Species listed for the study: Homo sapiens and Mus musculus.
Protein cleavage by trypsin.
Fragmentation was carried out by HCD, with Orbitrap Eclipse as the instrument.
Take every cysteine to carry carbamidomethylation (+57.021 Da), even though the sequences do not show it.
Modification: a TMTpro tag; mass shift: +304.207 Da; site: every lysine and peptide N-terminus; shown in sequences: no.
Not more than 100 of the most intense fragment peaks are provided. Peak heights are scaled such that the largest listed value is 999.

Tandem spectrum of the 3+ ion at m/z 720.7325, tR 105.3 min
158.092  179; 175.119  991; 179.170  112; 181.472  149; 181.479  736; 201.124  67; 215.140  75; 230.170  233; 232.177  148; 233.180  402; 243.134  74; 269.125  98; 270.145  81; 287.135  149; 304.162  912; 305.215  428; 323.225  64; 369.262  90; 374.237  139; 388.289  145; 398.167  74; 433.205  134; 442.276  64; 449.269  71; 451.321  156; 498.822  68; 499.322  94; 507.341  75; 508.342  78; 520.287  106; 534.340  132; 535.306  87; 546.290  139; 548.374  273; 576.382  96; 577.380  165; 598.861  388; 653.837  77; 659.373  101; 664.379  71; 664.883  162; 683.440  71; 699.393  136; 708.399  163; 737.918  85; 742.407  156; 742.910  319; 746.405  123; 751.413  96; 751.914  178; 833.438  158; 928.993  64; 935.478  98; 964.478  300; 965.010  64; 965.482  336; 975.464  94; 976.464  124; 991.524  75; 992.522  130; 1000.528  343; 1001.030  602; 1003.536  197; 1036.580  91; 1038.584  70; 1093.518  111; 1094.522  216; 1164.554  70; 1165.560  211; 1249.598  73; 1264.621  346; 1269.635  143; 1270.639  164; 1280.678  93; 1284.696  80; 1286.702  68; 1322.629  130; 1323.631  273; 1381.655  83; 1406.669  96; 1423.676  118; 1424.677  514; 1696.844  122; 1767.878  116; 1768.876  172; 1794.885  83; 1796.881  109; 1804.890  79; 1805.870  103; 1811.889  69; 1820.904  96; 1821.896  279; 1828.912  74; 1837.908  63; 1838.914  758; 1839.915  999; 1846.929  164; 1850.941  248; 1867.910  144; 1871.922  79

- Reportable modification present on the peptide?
  No reportable modification.

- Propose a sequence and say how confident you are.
    KTGTAEMSSILEER | high

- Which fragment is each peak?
    175.12 y1 +R
  304.16 y2 +E
  433.21 y3 +E
  546.29 y4 +L
  659.37 y5 +I
  746.41 y6 +S
  833.44 y7 +S
  964.48 y8 +M
  1093.52 y9 +E
  1164.55 y10 +A
  1322.63 y12 +GT
  1423.68 y13 +T
  369.26 b1++ +K
  498.82 b4++ +TGT
  534.34 b5++ +A
  598.86 b6++ +E
  664.38 b7++ +M
  751.41 b9++ +SS
  158.09 y1-NH3
  287.14 y2-NH3
  742.41 b9-H2O++
  305.22 cleaved tag
  965.48 y8 isotope